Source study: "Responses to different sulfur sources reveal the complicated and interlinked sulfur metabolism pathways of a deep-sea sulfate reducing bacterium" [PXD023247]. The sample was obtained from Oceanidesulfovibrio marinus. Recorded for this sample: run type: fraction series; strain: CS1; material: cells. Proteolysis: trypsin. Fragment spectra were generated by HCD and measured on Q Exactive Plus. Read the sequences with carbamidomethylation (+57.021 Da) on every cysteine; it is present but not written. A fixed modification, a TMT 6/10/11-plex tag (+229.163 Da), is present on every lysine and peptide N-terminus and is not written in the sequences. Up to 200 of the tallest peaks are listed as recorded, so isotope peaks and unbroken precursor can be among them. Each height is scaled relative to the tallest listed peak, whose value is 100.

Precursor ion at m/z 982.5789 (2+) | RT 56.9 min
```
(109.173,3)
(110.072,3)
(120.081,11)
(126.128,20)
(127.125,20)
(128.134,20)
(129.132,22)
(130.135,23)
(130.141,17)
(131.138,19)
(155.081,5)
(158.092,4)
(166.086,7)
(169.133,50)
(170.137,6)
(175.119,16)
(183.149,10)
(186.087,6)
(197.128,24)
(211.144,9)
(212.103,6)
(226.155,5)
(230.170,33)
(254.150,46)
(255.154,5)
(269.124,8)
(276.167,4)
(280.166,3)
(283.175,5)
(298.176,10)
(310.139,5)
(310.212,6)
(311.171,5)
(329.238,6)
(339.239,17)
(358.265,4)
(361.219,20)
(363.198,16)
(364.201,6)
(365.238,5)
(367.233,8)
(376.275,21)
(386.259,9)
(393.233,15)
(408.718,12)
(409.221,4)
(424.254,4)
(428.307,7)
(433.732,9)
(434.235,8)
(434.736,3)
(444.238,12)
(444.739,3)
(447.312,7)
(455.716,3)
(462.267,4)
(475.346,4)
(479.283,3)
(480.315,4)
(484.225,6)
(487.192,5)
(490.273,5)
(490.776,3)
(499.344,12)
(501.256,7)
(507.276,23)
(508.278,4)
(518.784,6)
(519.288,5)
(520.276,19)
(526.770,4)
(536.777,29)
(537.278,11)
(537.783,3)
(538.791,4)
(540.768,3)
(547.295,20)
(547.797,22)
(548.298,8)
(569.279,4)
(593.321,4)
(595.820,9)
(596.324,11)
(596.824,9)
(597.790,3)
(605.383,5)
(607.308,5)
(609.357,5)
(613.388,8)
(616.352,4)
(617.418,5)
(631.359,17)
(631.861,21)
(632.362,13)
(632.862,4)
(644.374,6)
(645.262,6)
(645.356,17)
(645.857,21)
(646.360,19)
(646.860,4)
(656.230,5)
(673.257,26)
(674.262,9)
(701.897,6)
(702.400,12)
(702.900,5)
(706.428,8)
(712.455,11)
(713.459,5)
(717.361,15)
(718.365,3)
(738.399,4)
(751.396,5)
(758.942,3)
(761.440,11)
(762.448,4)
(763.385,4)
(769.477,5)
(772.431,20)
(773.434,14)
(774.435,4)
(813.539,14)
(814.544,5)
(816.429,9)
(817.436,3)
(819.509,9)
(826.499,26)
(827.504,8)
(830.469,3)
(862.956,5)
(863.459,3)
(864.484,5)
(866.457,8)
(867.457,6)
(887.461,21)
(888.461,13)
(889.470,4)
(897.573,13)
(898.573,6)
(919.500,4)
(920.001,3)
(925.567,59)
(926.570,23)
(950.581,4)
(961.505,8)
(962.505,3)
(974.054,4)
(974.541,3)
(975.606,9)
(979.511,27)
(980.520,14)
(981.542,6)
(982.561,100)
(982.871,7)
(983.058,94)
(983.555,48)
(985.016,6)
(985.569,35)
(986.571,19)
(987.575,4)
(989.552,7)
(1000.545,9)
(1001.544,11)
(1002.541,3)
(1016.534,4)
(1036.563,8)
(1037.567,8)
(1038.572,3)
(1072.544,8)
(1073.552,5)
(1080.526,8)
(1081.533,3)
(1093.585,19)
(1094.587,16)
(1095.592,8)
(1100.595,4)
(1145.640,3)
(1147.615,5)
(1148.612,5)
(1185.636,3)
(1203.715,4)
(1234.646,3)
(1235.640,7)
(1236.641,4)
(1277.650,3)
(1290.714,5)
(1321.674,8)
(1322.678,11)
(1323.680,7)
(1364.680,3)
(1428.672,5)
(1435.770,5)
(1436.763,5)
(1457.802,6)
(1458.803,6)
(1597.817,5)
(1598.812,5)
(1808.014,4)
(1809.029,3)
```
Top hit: GVIFDLDGVITGTAK
P(correct): 90%
Other contenders: nothing close
PTMs: only the fixed ones | Share of listed intensity explained: 14% | Bond coverage: 9 of 14 | Species: Oceanidesulfovibrio marinus
Peaks accounted for: 230.170 cleaved tag; 130.135 reporter; 129.132 reporter; 376.275 y(1); 127.125 reporter; 126.128 reporter; 128.134 reporter; 131.138 reporter; 130.141 reporter; 499.344 b(3); 761.440 b(5); 120.081 F immonium; 975.606 y(8); 819.509 y(6); 386.259 b(2); 706.428 y(5); 989.552 b(7); 447.312 y(2); 605.383 y(4); 1203.715 y(10); 762.448 b(5)+i; 358.265 a(2); 974.054 prec-NH3^2; 1145.640 b(9)